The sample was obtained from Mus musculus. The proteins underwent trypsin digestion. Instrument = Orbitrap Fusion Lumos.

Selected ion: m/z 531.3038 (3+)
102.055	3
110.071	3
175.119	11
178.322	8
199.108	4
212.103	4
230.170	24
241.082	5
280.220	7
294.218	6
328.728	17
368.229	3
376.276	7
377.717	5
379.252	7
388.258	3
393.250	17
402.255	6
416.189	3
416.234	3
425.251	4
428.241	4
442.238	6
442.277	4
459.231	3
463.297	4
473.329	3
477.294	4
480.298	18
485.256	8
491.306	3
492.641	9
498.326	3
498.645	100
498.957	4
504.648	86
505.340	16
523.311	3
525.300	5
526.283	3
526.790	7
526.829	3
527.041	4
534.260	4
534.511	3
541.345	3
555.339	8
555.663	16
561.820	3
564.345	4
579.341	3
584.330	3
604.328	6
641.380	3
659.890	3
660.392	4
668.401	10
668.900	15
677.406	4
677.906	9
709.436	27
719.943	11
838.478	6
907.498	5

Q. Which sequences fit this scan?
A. (+229.16)-K(+229.16)S(+79.97)EPAVGPLR [confident]

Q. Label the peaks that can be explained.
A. parent-H3PO4 3+ (498.645) | y7 (709.436) | whole tag (230.170) | b2-H3PO4 2+ (328.728) | b3-H3PO4 2+ (393.250) | y1 (175.119) | b7-H3PO4 2+ (555.339) | b3 2+ (442.238) | b1 2+ (294.218) | y8 (838.478) | b7 2+ (604.328) | parent-H2O 3+ (525.300) | y9-H3PO4 (907.498) | b2 2+ (377.717) | b5-H3PO4 2+ (477.294) | y4 (442.277) | y4-NH3 (425.251) | b6-H3PO4 2+ (526.829) | imm. E (102.055) | y3-NH3 (368.229) | b5 2+ (526.283) | y5 (541.345)